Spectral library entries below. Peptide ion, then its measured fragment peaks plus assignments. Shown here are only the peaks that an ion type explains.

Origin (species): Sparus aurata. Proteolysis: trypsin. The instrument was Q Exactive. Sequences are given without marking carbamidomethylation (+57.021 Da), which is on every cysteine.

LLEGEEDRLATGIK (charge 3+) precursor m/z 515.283
129.102:31 y1-H2O
130.086:32 y1-NH3
147.112:48 y1
199.180:100 a2
227.174:30 b2
260.195:7 y2
317.217:10 y3
418.266:7 y4
489.303:8 y5
501.779:7 y9++
594.812:22 y11++
650.326:23 y12-H2O++
659.333:42 y12++
659.837:44 y12++ isotope
715.875:22 y13++
Confidence in the match: 99%

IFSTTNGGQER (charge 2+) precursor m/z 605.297
84.045:9 imm E-H2O
86.097:100 imm L/I
87.056:5 imm N
101.071:9 imm Q
120.081:68 imm F
175.119:10 y1
189.087:6 internal ST
233.165:58 a2
235.108:8 internal FS
261.159:20 b2
546.262:46 y5
643.281:5 y6-NH3
660.302:14 y6
761.357:23 y7
862.400:14 y8
949.433:68 y9
1096.495:8 y10
Confidence in the match: 99%